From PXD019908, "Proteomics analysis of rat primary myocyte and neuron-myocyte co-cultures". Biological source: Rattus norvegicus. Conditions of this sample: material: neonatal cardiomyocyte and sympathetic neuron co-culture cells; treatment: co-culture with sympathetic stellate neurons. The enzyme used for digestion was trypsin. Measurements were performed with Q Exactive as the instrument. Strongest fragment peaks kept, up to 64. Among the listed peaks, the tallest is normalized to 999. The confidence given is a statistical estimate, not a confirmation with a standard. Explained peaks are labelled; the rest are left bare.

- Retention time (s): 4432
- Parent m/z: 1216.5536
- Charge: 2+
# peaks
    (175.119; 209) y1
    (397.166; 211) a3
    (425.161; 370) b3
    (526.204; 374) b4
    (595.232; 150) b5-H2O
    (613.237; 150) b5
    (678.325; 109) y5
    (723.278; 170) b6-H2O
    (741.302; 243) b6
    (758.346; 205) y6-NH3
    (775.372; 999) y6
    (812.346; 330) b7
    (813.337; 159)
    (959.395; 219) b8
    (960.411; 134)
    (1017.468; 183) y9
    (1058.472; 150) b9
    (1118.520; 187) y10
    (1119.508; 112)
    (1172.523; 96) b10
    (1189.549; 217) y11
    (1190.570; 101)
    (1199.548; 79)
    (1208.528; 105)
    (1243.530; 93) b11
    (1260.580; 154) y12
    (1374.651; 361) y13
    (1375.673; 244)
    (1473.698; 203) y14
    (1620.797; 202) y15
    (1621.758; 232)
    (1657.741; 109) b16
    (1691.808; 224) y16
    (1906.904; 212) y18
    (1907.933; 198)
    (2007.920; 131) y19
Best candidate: [Acetyl]-MNHTSQAFVNAATGGQPPNYER - confident
Mods: acetylation on the N-terminus
Elemental formula: C103H154N32O35S
Mass error: -2.0 ppm
Matched intensity: 82%
Bonds covered: 14 of 21
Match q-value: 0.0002
Observed mass: 2431.093 Da
Residues the ladder does not order: M1-H3, G14-Q16, P18-E21